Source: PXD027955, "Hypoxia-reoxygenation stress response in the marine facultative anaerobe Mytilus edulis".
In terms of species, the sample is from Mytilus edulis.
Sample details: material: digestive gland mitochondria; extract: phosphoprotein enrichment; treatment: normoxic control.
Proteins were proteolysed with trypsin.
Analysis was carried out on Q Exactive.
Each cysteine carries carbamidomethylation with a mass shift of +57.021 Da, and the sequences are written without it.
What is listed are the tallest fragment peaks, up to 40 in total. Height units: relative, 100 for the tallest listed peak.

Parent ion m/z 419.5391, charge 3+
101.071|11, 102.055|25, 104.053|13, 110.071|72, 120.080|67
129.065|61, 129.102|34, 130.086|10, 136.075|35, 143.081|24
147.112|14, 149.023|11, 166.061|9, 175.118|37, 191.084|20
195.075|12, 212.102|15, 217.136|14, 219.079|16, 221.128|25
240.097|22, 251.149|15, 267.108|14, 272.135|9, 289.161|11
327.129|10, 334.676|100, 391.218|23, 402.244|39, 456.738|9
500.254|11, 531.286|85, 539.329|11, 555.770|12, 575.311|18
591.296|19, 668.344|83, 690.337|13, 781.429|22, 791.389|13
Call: EQSMIHELNR 0.99
Mods: none
Elemental formula: C51H85N17O18S
Matched intensity: 62%
Bond coverage: 8 of 9
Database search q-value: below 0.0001
Annotation:
y5++	334.676
y4	531.286
y5	668.344
immonium H	110.071
y3	402.244
y1	175.118
a1	102.055
y6++	391.218
b2-H2O	240.097
y6	781.429
internal SM-CO	191.084
internal SM	219.079
internal IH	251.149
internal HE	267.108
immonium M	104.053
y9-NH3++	555.770
y2	289.161
immonium Q	101.071
y8++	500.254
b3-H2O	327.129
y7++	456.738
y2-NH3	272.135